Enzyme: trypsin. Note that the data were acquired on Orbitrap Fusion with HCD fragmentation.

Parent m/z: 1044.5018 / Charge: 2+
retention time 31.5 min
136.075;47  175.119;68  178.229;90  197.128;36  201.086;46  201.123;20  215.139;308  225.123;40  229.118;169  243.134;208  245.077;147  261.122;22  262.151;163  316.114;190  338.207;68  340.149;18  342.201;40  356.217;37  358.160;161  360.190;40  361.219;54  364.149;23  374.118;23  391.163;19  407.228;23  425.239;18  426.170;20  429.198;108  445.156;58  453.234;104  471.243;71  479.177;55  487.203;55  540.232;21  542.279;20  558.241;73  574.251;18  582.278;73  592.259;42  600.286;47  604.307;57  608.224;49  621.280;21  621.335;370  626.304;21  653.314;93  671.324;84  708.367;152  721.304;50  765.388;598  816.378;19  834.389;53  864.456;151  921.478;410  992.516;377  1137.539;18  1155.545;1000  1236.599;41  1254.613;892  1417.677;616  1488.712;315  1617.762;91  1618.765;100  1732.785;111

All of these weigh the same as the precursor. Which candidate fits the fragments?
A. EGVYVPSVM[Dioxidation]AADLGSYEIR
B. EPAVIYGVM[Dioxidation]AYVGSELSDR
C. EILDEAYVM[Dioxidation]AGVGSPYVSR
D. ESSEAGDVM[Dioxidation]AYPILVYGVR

C, i.e. EILDEAYVM[Dioxidation]AGVGSPYVSR. Matched ions (b and y): 1 for A, 1 for B, 21 for C and 1 for D.

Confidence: 90%
Identified fragments: 136.075 [immonium Y], 175.119 [y1], 201.086 [internal-EA], 201.123 [internal-LD-CO], 215.139 [a2], 225.123 [b2-H2O], 229.118 [internal-LD], 243.134 [b2], 245.077 [internal-DE], 261.122 [internal-PY], 262.151 [y2], 316.114 [internal-DEA], 338.207 [b3-H2O], 340.149 [internal-LDE-H2O], 342.201 [internal-ILD], 356.217 [b3], 358.160 [internal-LDE], 360.190 [internal-PYV], 361.219 [y3], 364.149 [internal-EAY], 391.163 [internal-VM[Dioxidation]AG], 426.170 [internal-YVM[Dioxidation]], 429.198 [internal-LDEA], 453.234 [b4-H2O], 471.243 [b4], 479.177 [internal-DEAY], 582.278 [b5-H2O], 600.286 [b5], 604.307 [y5-NH3], 621.335 [y5], 653.314 [b6-H2O], 671.324 [b6], 708.367 [y6], 765.388 [y7], 816.378 [b7-H2O], 834.389 [b7], 864.456 [y8], 921.478 [y9], 992.516 [y10], 1137.539 [y11-H2O], 1155.545 [y11], 1236.599 [y12-H2O], 1254.613 [y12], 1417.677 [y13], 1488.712 [y14], 1617.762 [y15], 1618.765 [y15 iso1], 1732.785 [y16]